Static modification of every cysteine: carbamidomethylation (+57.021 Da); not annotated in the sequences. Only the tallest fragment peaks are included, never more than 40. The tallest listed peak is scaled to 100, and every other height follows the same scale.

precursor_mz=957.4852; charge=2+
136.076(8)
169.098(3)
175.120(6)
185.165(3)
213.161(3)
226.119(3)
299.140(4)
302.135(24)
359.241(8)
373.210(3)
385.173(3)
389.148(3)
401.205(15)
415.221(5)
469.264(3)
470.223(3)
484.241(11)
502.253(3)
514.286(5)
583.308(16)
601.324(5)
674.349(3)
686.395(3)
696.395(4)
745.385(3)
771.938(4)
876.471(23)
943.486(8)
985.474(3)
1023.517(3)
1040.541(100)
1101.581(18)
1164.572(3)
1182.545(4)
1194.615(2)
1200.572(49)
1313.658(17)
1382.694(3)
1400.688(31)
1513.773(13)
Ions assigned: [(175.12, "y1"), (359.24, "y3"), (674.35, "y6"), (745.39, "y7"), (943.49, "y9"), (1040.54, "y10"), (1200.57, "y11"), (1313.66, "y12"), (1400.69, "y13"), (1513.77, "y14"), (302.14, "b3"), (401.21, "b4"), (514.29, "b5"), (601.32, "b6"), (1023.52, "y10-NH3"), (583.31, "b6-H2O"), (696.40, "b7-H2O"), (373.21, "a4"), (185.17, "VL-CO internal"), (213.16, "VL internal"), (470.22, "PTAAE internal")]
Rank 1: SDVVLSLCPPTAAEDLAR 99%
Modified residues: only the fixed ones
Precursor error: -0.3 ppm
Intensity explained: 75%
Measured neutral mass: 1912.956 Da
Stretches of unproven order: S1-V3, P10-T11, A13-D15, L16-A17

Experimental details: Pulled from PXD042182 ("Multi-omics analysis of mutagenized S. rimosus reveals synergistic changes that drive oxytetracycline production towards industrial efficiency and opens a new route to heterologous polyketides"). The sample material stems from Streptomyces rimosus subsp. rimosus. The protease here was trypsin. The measurements were made on Q Exactive HF. Fragments with a clear isotope pattern were recalculated as singly charged ions.